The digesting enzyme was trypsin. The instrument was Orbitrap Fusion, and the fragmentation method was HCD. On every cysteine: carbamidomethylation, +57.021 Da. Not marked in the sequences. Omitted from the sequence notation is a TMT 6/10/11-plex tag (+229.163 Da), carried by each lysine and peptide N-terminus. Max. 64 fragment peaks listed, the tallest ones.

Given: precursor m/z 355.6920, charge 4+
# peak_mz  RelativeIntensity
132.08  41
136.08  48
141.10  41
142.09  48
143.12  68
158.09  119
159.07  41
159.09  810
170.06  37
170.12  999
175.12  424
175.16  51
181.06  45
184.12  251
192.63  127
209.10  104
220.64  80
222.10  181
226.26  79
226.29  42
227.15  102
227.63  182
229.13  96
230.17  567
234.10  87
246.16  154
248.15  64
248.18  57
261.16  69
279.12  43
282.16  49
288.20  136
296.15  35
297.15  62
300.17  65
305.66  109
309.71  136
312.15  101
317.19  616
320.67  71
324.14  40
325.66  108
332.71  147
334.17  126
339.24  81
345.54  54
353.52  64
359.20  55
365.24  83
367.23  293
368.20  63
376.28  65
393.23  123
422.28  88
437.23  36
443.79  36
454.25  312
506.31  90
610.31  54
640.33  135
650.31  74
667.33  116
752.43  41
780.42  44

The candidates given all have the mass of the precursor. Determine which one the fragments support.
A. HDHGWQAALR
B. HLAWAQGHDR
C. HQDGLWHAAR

C

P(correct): 0.99
Interpreted peaks: 175.12 -> y1+; 246.16 -> y2+; 317.19 -> y3+; 454.25 -> y4+; 227.63 -> y4++; 640.33 -> y5+; 320.67 -> y5++; 367.23 -> b1+; 184.12 -> b1++; 248.15 -> b2++; 610.31 -> b3+; 305.66 -> b3++; 667.33 -> b4+; 334.17 -> b4++; 780.42 -> b5+; 158.09 -> y1-NH3+; 229.13 -> y2-NH3+; 300.17 -> y3-NH3+; 437.23 -> y4-NH3+; 312.15 -> y5-NH3++; 297.15 -> b3-NH3++; 650.31 -> b4-NH3+; 325.66 -> b4-NH3++; 339.24 -> a1+; 752.43 -> a5+; 209.10 -> int. HA; 296.15 -> int. WH-CO; 324.14 -> int. WH; 159.09 -> imm(W); 230.17 -> whole tag